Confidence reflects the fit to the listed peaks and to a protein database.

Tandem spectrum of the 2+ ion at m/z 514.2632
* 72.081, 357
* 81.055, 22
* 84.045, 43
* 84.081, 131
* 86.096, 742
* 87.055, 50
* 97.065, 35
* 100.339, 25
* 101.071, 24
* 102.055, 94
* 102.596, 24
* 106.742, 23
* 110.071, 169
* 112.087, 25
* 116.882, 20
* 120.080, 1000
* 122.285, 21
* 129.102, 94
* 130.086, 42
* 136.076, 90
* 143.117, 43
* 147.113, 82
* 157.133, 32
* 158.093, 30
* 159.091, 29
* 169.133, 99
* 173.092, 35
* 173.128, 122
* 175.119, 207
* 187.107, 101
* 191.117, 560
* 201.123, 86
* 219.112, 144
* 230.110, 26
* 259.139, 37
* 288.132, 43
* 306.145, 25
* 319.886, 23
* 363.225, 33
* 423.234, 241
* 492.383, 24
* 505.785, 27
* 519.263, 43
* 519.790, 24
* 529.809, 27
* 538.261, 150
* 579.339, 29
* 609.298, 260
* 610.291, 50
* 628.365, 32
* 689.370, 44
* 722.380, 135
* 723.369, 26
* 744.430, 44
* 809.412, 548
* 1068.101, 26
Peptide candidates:
1) AFSLADFTR: firm, 99%
PTMs: none
Chemical formula: C47H70N12O14
Cleavages seen: 6 of 8
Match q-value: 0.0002
Protein: PH domain-containing protein (MEDL_13056, A0A8S3QRT7)
Residues: 85-93
Taxon: Mytilus edulis
Order not fixed by the main ion series: A1-F2, F7-T8
Annotated peaks: imm. L/I = 86.096, imm. R-NH3 = 112.087, imm. F = 120.080, y1-NH3 = 158.093, internal-SL-CO = 173.128, y1 = 175.119, a2 = 191.117, internal-SL = 201.123, b2 = 219.112, y2-NH3 = 259.139, b3-H2O = 288.132, b3 = 306.145, y3 = 423.234, y4 = 538.261, y5 = 609.298, y6 = 722.380, y7 = 809.412

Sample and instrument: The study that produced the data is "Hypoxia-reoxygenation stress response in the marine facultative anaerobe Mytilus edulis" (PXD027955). The sample material stems from Mytilus edulis. Recorded for this sample: material: digestive gland mitochondria; extract: phosphoprotein enrichment; treatment: normoxic control. Proteolytic enzyme: trypsin. The instrument in this experiment was Q Exactive.